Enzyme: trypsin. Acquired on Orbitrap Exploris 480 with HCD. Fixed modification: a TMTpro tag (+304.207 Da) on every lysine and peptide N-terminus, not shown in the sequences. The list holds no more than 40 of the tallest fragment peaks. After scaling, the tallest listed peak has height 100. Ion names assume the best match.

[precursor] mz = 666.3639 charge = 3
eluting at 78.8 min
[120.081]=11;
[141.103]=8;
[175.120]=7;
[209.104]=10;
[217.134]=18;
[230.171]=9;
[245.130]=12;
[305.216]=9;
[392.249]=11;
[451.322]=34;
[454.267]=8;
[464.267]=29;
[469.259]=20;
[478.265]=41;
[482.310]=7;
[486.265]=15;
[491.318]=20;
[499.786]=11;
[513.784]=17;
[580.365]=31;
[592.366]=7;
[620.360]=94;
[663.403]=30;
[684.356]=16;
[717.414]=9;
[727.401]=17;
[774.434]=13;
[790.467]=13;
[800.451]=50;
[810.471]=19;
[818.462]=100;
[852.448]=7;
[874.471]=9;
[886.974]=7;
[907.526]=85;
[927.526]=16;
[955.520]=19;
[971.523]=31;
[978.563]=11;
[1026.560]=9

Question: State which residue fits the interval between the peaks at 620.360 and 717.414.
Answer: The spacing of 97.054 matches proline (P), whose residue mass is 97.053.

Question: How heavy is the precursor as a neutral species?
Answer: Applying (m/z − 1.00728) × 3 yields 1996.070 Da.

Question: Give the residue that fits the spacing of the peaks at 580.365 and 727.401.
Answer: The observed gap, 147.036, agrees with the residue mass of methionine (M) with oxidation, 147.035.

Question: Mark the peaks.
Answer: 451.322 = y(1) +K, 580.365 = y(2) +E, 727.401 = y(3) +M[+15.9949], 874.471 = y(4) +F, 971.523 = y(5) +P, 486.265 = y(5)(2+), 392.249 = b(1) +S, 491.318 = b(2) +V, 620.360 = b(3) +E, 717.414 = b(4) +P, 818.462 = b(5) +T, 955.520 = b(6) +H, 478.265 = b(6)(2+), 1026.560 = b(7) +A, 513.784 = b(7)(2+), 663.403 = y(3)-CH4SO, 810.471 = y(4)-CH4SO, 907.526 = y(5)-CH4SO, 454.267 = y(5)-CH4SO(2+), 978.563 = y(6)-CH4SO, 800.451 = b(5)-H2O, 469.259 = b(6)-H2O(2+), 592.366 = a(3), 790.467 = a(5), 927.526 = a(6), 209.104 = int. HA, 217.134 = int. PF-CO, 245.130 = int. PF, 120.081 = Imm-F, 305.216 = cleaved tag

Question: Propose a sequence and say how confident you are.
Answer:
1) SVEPTHAPFM[+15.9949]EK | 0.99